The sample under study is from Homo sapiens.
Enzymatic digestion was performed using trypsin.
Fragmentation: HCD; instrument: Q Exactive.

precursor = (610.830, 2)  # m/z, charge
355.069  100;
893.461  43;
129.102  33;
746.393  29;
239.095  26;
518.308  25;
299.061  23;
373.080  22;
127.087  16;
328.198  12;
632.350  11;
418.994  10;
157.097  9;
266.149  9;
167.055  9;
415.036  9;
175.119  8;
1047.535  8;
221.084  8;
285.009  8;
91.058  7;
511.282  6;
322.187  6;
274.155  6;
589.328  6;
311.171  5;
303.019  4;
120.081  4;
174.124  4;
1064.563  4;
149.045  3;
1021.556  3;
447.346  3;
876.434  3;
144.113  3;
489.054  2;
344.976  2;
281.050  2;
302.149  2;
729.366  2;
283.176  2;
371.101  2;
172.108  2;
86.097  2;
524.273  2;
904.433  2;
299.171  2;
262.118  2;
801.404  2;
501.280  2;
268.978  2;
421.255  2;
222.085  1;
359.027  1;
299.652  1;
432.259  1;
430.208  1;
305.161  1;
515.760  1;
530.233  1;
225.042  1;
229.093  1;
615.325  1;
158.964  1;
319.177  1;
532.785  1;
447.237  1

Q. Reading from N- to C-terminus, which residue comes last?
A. R = arginine.

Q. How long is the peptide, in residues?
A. A total of 10 residues.

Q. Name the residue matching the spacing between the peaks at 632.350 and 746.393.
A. Subtraction gives 114.043, which matches the residue mass of asparagine (N) (114.043).

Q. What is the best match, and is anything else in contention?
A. GVK(carb)FNNPVFR (fairly confident, 90%)

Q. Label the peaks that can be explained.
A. imm(F) at 120.08; a2 at 129.10; b2 at 157.10; y1 at 175.12; y2-17 at 305.16; b3-17 at 311.17; y2 at 322.19; b3 at 328.20; y3 at 421.26; y7^2+ at 447.24; y4-17 at 501.28; y4 at 518.31; y8-17^2+ at 524.27; y8^2+ at 532.79; y5-17 at 615.33; y5 at 632.35; y6-17 at 729.37; y6 at 746.39; y7-17 at 876.43; y7 at 893.46; y8-17 at 1047.54; y8 at 1064.56